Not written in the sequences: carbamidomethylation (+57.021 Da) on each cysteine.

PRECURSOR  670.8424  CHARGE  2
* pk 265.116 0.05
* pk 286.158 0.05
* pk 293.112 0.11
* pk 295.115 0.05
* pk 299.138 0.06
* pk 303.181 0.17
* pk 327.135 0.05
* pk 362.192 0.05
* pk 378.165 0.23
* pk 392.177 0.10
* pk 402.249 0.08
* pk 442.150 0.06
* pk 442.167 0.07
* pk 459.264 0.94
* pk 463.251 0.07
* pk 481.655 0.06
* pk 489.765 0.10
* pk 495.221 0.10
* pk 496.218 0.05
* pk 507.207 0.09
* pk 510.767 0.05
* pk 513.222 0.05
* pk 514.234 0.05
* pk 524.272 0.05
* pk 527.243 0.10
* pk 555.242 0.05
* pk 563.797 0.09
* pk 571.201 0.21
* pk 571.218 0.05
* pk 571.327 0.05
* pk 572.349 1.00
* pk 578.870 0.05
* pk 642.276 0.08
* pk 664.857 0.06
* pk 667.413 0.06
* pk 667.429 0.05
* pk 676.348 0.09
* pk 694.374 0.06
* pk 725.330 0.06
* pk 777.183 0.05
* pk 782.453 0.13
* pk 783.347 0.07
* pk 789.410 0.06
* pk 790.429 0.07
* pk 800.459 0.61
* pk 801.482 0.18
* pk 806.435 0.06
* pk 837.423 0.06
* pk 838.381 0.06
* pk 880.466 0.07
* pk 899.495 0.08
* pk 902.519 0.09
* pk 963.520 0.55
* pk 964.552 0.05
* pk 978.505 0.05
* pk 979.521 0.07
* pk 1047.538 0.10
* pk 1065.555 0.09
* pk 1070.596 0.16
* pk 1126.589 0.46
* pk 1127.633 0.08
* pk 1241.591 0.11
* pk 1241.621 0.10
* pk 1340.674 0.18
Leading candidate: VDYYEVLGVQR (prob. 99%)
PTMs: none; Molecular formula: C61H93N15O19; Calculated monoisotopic mass: 1339.6772 Da; Share of listed intensity explained: 61%; Backbone bonds with an ion: 8 of 10; Protein's organism: Homo sapiens; Precursor neutral mass: 1339.670 Da; Order taken from the database: E5-V6, Q10-R11
Identified fragments:
303.181 y(2)
402.249 y(3)
459.264 y(4)
572.349 y(5)
800.459 y(7)
963.520 y(8)
1126.589 y(9)
563.797 y(9)^2+
1241.621 y(10)
378.165 b(3)
782.453 y(7)-18
1340.674 prec
265.116 int. YE-28
293.112 int. YE
299.138 int. YY-28
327.135 int. YY
555.242 int. YYEV
571.201 int. DYYE

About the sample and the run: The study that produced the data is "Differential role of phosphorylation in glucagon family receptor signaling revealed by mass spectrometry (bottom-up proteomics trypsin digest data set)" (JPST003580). Species: Homo sapiens. Recorded for this sample: strain: FreeStyle 293-F; material: cells; treatment: vehicle (DMSO); time: 10 min. Protease used: trypsin.